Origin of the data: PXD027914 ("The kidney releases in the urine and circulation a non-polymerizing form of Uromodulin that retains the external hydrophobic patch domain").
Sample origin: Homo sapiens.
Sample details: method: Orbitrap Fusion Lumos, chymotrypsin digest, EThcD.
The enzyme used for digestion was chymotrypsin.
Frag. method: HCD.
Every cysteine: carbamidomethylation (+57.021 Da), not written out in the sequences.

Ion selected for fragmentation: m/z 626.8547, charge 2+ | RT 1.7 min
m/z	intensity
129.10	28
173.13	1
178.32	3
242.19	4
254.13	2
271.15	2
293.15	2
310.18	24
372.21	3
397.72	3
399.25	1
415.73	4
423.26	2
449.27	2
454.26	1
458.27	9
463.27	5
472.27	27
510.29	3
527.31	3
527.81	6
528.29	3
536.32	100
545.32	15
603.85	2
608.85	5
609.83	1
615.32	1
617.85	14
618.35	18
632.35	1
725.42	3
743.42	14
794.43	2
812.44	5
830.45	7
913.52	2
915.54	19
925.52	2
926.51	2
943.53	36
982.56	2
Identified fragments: 242.19 int IK | 254.13 b2-NH3 | 271.15 b2 | 293.15 y2-NH3 | 310.18 y2 | 372.21 b6++ | 399.25 b3 | 415.73 b7++ | 423.26 y3 | 463.27 b8-H2O++ | 472.27 b8++ | 510.29 y4 | 527.31 b9-H2O++ | 527.81 b9-NH3++ | 528.29 b4 | 536.32 b9++ | 615.32 b5 | 617.85 precursor-H2O++ | 618.35 precursor-NH3++ | 725.42 y6 | 743.42 b6 | 812.44 b7-H2O | 830.45 b7 | 915.54 a8 | 925.52 b8-H2O | 926.51 b8-NH3 | 943.53 b8 | 982.56 y8
Peptide call: NRKESKSIKY
Est. probability: 99%
Chemical formula: C54H93N17O17; Calculated mass: 1251.6935 Da; Precursor error: +1.0 ppm; Share of listed intensity explained: 81%; Bonds covered: 8 of 9; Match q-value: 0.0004; Protein match: Polymeric immunoglobulin receptor (PIGR, P01833); Protein positions: 374-383; Taxon: Homo sapiens; Observed mass: 1251.695 Da; Stretches of unproven order: N1-R2